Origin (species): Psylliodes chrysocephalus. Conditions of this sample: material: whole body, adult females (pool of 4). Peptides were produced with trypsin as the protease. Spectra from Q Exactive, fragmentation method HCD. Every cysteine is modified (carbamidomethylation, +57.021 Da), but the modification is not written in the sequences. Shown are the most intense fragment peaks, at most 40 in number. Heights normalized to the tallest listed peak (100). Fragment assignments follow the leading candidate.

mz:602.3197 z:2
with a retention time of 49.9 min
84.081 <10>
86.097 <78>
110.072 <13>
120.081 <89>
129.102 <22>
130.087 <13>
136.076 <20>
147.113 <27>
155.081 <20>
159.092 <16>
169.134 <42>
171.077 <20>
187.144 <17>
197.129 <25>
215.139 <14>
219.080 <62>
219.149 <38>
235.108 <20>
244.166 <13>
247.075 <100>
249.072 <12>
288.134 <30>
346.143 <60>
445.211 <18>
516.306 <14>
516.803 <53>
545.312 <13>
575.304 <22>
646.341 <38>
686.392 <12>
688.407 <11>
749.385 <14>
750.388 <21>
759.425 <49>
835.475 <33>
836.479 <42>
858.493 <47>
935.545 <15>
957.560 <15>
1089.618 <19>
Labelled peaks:
147.113,y1
575.304,y5
646.341,y6
759.425,y7
858.493,y8
957.560,y9
247.075,b2
346.143,b3
445.211,b4
129.102,y1-18
130.087,y1-17
219.080,a2
84.081,imm(K-17)
86.097,imm(L/I)
Possible identities:
- DMVVIAGEELK: confident
Molecular formula: C52H90N12O18S; Backbone bonds with an ion: 6 of 10; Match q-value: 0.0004; Protein: non-specific serine/threonine protein kinase (PSYICH_LOCUS4557, A0A9P0CR31); Residues: 6823-6833; Organism: Psylliodes chrysocephalus